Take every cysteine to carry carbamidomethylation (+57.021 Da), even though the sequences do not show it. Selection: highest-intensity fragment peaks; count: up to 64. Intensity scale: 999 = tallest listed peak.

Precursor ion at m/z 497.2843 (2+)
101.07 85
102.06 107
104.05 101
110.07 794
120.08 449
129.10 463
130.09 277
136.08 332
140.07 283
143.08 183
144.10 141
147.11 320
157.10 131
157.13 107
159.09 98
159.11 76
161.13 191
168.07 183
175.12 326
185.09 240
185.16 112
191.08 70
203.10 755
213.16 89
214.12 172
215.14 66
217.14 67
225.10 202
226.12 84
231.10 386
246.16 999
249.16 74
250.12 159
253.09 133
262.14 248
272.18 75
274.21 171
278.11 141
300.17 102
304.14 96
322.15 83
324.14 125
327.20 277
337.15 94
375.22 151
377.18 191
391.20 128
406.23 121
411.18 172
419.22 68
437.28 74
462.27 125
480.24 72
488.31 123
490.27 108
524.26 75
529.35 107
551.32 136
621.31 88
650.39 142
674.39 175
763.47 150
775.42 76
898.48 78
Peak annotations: -
Hits: no reliable match
Precursor neutral mass: 992.554 Da

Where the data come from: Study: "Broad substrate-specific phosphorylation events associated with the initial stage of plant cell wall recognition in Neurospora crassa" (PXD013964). The sample derives from Neurospora crassa. Experimental condition: strain: FGSC 2489; genotype: wild type; medium: Vogel's salts, pre-grown on 2% sucrose; treatment: cellobiose; dose: 0.5%; time: 2 minute. The digest was prepared with trypsin. The instrument was Q Exactive.